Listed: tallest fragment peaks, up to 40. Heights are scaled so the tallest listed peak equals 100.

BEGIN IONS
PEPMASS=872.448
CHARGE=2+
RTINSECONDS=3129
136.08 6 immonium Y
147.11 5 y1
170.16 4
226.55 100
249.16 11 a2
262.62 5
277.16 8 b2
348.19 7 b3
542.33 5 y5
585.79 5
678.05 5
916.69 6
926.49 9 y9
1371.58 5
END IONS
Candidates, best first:
1. YIALQNDPTGEGPLQK	90%
PTMs: none
Chemical formula: C77H122N20O26
Calculated monoisotopic mass: 1742.8839 Da
Intensity explained: 27%
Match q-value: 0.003
Observed mass: 1742.881 Da
Order taken from the database: Y1-I2, L4-D7, P8-E11, G12-Q15

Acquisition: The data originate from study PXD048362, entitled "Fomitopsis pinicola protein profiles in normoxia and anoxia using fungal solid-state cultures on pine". The origin of the sample is Fomitopsis pinicola. The digesting enzyme was trypsin. Which instrument? Orbitrap Exploris 480.